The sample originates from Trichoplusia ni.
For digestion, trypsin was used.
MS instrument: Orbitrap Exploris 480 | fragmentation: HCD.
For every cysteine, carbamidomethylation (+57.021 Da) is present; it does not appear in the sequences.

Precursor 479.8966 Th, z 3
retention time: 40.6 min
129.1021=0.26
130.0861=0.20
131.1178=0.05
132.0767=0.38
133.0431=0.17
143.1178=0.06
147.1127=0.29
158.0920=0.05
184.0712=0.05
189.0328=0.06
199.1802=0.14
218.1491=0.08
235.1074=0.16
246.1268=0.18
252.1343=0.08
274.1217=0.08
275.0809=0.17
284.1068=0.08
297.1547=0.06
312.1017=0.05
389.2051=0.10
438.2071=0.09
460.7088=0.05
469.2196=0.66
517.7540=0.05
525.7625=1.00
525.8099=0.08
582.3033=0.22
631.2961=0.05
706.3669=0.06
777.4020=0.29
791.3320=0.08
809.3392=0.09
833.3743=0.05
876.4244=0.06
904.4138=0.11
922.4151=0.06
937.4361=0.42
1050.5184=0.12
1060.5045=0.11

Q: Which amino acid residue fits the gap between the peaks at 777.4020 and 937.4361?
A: The separation is 160.0341, consistent with cysteine (C) with carbamidomethylation at residue mass 160.0306.

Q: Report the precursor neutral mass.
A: Subtract 1.00728 from the m/z and multiply the result by 3: 1436.668 Da.

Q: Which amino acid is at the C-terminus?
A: K, lysine.

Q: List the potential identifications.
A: NCILCANRSMAK
Reliability: almost certain, 99%

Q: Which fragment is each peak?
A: y1 at 147.11; y2 at 218.15; y6 at 706.37; y7 at 777.40; y7^2 at 389.21; y8 at 937.44; y8^2 at 469.22; y9 at 1050.52; y9^2 at 525.76; y10^2 at 582.30; b2 at 275.08; y1-H2O at 129.10; y1-NH3 at 130.09; y8-NH3^2 at 460.71; CI-CO internal at 246.13; CI internal at 274.12; immonium C(cam) at 133.04